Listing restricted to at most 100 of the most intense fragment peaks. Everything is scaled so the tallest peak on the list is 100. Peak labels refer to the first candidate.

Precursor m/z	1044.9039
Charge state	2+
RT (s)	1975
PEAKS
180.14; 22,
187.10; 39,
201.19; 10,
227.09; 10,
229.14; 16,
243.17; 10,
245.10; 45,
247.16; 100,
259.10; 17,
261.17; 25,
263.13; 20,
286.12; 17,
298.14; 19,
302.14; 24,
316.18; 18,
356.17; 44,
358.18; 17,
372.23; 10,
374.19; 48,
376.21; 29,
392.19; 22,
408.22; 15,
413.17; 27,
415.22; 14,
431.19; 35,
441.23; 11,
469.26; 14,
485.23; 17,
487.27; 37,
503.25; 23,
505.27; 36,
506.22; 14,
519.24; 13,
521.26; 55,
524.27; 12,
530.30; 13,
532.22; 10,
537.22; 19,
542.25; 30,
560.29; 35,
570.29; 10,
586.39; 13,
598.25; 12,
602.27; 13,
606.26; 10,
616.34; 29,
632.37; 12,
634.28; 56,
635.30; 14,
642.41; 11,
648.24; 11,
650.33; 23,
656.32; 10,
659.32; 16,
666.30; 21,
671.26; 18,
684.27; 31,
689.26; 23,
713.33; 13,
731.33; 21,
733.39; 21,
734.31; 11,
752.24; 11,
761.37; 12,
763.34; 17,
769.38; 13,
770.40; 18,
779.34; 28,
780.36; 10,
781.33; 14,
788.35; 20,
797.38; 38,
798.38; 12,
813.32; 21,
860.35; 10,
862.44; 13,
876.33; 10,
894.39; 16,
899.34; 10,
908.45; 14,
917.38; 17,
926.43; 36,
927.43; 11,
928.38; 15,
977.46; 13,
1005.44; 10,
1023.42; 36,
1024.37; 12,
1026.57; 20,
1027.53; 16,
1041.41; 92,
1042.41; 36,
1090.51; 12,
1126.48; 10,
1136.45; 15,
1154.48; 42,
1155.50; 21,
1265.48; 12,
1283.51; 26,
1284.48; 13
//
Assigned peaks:
y2	247.16
b2	261.17
b4	505.27
b5	634.28
b6	797.38
b7	926.43
b8	1041.41
b9	1154.48
b10	1283.51
y2-H2O	229.14
y4-H2O	415.22
y6-H2O	659.32
y7-H2O	788.35
y8-H2O	917.38
b2-H2O	243.17
b4-H2O	487.27
b5-H2O	616.34
b6-H2O	779.34
b7-H2O	908.45
b8-H2O	1023.42
b9-H2O	1136.45
b10-H2O	1265.48
a5	606.26
a6	769.38
b3-H2O or y3-H2O	358.18
y3 or b3	376.21
b4 M+1	506.22
b5 M+1	635.30
b6-H2O M+1	780.36
b6 M+1	798.38
b7 M+1	927.43
b8-H2O M+1	1024.37
b8 M+1	1042.41
b9 M+1	1155.50
b10 M+1	1284.48
First choice: IM(ox)DEEYEDLEEDEGEVE [99%]
Precursor mass error: +2.1 ppm
Explained intensity: 43%
Bonds covered: 9 of 16
Order not fixed by the main ion series: I1-M2, D3-E4, E11-E15, V16-E17

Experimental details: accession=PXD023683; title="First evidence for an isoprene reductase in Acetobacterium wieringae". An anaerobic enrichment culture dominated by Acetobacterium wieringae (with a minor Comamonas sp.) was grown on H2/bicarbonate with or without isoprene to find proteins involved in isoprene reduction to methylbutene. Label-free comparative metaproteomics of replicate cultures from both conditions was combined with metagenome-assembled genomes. Recorded for this sample: organism: enrichment culture (Acetobacterium wieringae and Comamonas sp.); material: cells; medium: H2/bicarbonate minimal medium; treatment: no isoprene; time: 10 days. Digestion: trypsin. Instrument and fragmentation method: Orbitrap Fusion Lumos, HCD. Fragment m/z values are accurate only to about 0.5.